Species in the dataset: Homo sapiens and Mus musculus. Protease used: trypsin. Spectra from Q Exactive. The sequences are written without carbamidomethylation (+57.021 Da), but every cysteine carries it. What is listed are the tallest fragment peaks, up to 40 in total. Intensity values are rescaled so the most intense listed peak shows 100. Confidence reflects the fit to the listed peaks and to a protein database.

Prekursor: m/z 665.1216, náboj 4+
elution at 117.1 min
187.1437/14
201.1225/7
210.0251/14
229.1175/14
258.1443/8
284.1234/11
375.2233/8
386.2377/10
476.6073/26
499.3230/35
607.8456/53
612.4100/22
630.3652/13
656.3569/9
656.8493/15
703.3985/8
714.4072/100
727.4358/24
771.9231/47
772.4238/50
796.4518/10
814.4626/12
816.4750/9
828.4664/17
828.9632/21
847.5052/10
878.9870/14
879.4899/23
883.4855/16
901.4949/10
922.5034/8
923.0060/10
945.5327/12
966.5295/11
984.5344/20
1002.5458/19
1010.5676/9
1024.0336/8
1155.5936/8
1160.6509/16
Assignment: KGSLLIDSSTIDPAVSKELAKEVEK
How sure: near certain, 99%
Precursor mass error: +1.4 ppm | Organism: Homo sapiens | Residues the ladder does not order: K1-L4, P13-A14, S16-K17, A20-E22, V23-K25
Peaks accounted for: int. SL at 201.1225 | int. ID at 229.1175 | y2-H2O at 258.1443 | int. DPA at 284.1234 | y3 at 375.2233 | b4 at 386.2377 | y13^3+ at 476.6073 | b5 at 499.3230 | b6 at 612.4100 | y11^2+ at 630.3652 | y6 at 703.3985 | y13^2+ at 714.4072 | b7 at 727.4358 | y14^2+ at 771.9231 | y14^2+ iso1 at 772.4238 | b8-H2O at 796.4518 | b8 at 814.4626 | y7 at 816.4750 | y15^2+ at 828.4664 | y15^2+ iso1 at 828.9632 | y16^2+ at 878.9870 | y16^2+ iso1 at 879.4899 | b9-H2O at 883.4855 | b9 at 901.4949 | y17^2+ at 922.5034 | y17^2+ iso1 at 923.0060 | y8 at 945.5327 | b10-H2O at 984.5344 | b10 at 1002.5458 | y10 at 1160.6509